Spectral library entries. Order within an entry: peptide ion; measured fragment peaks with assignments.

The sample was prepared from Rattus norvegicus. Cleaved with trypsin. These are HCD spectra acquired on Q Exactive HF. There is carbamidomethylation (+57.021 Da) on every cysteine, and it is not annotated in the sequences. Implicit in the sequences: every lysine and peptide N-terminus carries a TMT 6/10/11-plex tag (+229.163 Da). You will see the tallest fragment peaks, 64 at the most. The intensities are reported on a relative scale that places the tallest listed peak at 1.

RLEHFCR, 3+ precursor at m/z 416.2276
102.056/0.117 = Imm-E
110.064/0.071
110.072/1.000 = Imm-H
112.087/0.255 = Imm-R-NH3
113.071/0.153
115.086/0.112
116.071/0.103
120.081/0.419 = Imm-F
133.043/0.130 = Imm-C(cam)
135.565/0.055
146.060/0.075
156.077/0.078
157.109/0.077 = y1-H2O
158.092/0.160 = y1-NH3
175.119/0.584 = y1
183.054/0.124
193.639/0.118 = b1^2
218.322/0.105
218.347/0.420
230.169/0.192 = intact tag
248.180/0.179
260.660/0.060
285.136/0.060 = int. HF
300.706/0.296
304.297/0.111
310.142/0.209 = y4^2
310.523/0.067
314.702/0.344 = b3^2
317.205/0.081
335.149/0.239 = y2
344.248/0.109
345.976/0.077
360.724/0.090
369.234/0.310
374.717/0.163 = b4-NH3^2
376.277/0.111
383.232/0.308 = b4^2
386.558/0.057
396.216/0.108
396.543/0.085
402.217/0.099
410.552/0.455 = precursor-NH3^3
442.771/0.080
443.270/0.103
456.767/0.207 = b5^2
482.218/0.758 = y3
482.332/0.102 = b2-NH3
489.362/0.060
491.784/0.079
522.784/0.117
536.774/0.102 = b6^2
537.271/0.104 = b6^2 13C
537.761/0.096
545.282/0.175
545.782/0.289
575.789/0.086
583.378/0.073
611.374/0.403 = b3-NH3
619.272/0.455 = y4
619.367/0.065
628.388/0.077 = b3
765.450/0.073 = b4
861.413/0.075 = y6
905.615/0.066
Assignment confidence: 98%

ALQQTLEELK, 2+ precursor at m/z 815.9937
110.072/0.017
120.081/0.018
136.076/0.031
173.150/0.021
175.119/0.034
175.156/0.019
176.160/0.023
188.159/0.014
216.720/0.027
216.747/0.018
230.170/0.283 = intact tag
248.181/0.020
273.212/0.041 = a1
287.191/0.013
288.203/0.015
301.207/0.132 = b1
303.223/0.017
315.260/0.012
331.218/0.144
343.254/0.027
376.276/0.170 = y1
386.297/0.022 = a2
387.151/0.017
414.292/0.113 = b2
415.290/0.019
471.314/0.013
489.360/0.098 = y2
514.355/0.015 = a3
542.351/0.089 = b3
618.403/0.059 = y3
642.412/0.016 = a4
670.412/0.065 = b4
675.334/0.015
699.340/0.023
703.412/0.031
704.325/0.037
717.362/1.000
747.446/0.060 = y4
771.457/0.048 = b5
788.436/0.100
793.986/0.024
806.987/0.066 = precursor-H2O^2
807.485/0.106 = precursor-NH3^2
860.531/0.048 = y5
884.539/0.029 = b6
956.545/0.015
961.580/0.059 = y6
990.567/0.015
1013.588/0.054 = b7
1072.615/0.012 = y7-NH3
1089.632/0.045 = y7
1142.626/0.067 = b8
1144.612/0.013
1200.678/0.017 = y8-NH3
1217.692/0.040 = y8
1255.704/0.034 = b9
1273.695/0.012
1330.775/0.038 = y9
1401.821/0.028
1456.801/0.015
1472.859/0.033
1473.852/0.104
1474.853/0.106
1478.800/0.020
Assignment confidence: 99%